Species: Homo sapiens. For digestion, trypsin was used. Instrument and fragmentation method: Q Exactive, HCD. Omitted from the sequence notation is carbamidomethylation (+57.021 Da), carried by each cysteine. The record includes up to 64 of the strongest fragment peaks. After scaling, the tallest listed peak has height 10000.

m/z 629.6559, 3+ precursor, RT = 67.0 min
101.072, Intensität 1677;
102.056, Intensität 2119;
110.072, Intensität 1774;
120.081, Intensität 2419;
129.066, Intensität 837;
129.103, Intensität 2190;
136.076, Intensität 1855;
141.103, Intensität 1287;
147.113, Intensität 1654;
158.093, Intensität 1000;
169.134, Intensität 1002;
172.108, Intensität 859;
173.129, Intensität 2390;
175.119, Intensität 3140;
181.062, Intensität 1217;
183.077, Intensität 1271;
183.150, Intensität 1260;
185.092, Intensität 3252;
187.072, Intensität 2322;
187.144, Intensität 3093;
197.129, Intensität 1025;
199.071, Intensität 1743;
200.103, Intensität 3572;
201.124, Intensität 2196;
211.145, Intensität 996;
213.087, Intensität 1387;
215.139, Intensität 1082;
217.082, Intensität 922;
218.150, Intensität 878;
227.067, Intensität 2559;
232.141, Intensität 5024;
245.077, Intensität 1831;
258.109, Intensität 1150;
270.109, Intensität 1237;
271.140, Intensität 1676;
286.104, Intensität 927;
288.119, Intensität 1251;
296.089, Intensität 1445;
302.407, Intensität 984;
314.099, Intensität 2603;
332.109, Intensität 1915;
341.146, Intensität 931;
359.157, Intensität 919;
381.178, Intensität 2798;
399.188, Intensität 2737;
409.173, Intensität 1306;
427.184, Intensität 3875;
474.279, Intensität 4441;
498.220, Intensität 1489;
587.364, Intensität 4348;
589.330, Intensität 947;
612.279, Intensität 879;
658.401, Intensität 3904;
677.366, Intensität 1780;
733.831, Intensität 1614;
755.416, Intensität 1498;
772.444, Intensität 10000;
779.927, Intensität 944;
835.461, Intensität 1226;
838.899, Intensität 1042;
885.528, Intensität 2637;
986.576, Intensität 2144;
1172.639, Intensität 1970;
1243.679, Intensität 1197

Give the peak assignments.
175.119 y1 +R, 232.141 y2 +G, 474.279 y3 +K[+114.0429], 587.364 y4 +L, 658.401 y5 +A, 772.444 y6 +N, 885.528 y7 +I, 986.576 y8 +T, 1172.639 y10 +GE, 1243.679 y11 +A, 245.077 b2 +ED, 332.109 b3 +S, 158.093 y1-NH3, 755.416 y6-NH3, 677.366 y12-H2O++, 227.067 b2-H2O, 314.099 b3-H2O, 427.184 b4-H2O, 498.220 b5-H2O, 102.056 a1, 217.082 a2, 129.066 internal AG, 172.108 internal AQ-CO, 173.129 internal SL-CO, 187.072 internal GE, 187.144 internal TI-CO, 197.129 internal TI-H2O, 200.103 internal AQ, 201.124 internal SL, 215.139 internal TI, 258.109 internal AGE, 270.109 internal GET-H2O, 271.140 internal AQA, 288.119 internal GET, 359.157 internal AGET, 101.072 immonium Q

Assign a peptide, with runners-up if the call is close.
EDSLAQAGETINALK[+114.0429]GR (99%)

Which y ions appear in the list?
y1, y2, y3, y4, y5, y6, y7, y8, y10 and y11.

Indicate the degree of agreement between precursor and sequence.
The expected m/z is 629.6571, making the error -1.9 ppm.